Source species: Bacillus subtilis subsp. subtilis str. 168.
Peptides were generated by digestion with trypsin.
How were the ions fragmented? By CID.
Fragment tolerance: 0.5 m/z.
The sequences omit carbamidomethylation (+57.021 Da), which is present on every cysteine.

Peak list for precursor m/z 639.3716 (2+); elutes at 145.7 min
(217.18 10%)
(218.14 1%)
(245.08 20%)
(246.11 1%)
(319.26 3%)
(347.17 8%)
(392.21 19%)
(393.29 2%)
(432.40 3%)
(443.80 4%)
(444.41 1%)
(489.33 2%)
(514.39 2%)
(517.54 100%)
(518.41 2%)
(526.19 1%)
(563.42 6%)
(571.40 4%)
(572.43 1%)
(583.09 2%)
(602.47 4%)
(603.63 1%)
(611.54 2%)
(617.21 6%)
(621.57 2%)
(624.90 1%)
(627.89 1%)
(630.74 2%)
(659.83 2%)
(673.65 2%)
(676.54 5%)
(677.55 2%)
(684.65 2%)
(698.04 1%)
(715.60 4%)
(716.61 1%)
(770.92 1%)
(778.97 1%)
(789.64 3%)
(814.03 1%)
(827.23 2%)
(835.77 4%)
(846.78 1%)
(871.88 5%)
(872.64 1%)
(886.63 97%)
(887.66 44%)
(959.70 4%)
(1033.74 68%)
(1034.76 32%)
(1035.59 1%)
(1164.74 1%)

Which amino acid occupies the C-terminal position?
K = lysine.

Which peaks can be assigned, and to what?
319.26 (y3+ +TAK), 432.40 (y4+ +L), 563.42 (y5+ +M), 676.54 (y6+ +L), 789.64 (y7+ +I), 886.63 (y8+ +P), 443.80 (y8++), 1033.74 (y9+ +F), 517.54 (y9++), 245.08 (b2+ +LM), 392.21 (b3+ +F), 602.47 (b5+ +PI), 715.60 (b6+ +L), 959.70 (b8+ +ML), 217.18 (a2+), 393.29 (b3+ iso1), 603.63 (b5+ iso1), 677.55 (y6+ iso1), 716.61 (b6+ iso1), 887.66 (y8+ iso1), 1034.76 (y9+ iso1)

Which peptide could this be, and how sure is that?
LMFPILMLTAK
Certainty: 0.99
Other possibilities: n/a